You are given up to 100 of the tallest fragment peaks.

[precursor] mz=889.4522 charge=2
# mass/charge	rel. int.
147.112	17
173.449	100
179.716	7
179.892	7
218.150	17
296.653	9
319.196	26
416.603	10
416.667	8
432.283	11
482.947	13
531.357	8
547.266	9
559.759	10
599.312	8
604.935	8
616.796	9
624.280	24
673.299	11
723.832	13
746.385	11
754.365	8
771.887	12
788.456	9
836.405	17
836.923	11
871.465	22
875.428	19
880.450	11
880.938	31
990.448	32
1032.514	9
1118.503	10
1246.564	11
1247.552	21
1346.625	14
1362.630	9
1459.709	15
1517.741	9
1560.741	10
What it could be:
1. RLEEAFEN[Deamidated]QEVLTAK: 0.99
Error: +0.3 ppm; Explained intensity: 55%; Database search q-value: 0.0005; Order not shown by the fragments: R1-A5
Peak annotations: 990.45 b8, 880.94 prec-NH3++, 319.20 y3, 624.28 b10++, 1247.55 b10, 875.43 b7, 147.11 y1, 218.15 y2, 1459.71 b12, 1346.63 b11, 771.89 b13-H2O++, 880.45 prec-H2O++, 432.28 y4, 746.39 b6, 1560.74 b13, 1118.50 b9, 559.76 b9++, 788.46 y7, 1032.51 y9, 1362.63 y12-NH3, 531.36 y5, 599.31 b5

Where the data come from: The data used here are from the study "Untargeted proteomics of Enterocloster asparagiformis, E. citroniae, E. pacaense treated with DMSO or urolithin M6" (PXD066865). Sample details: material: cell lysate; treatment: vehicle (DMSO); time: 4 h. Digestion was done with trypsin. The mass spectrometer used for acquisition was Orbitrap Fusion.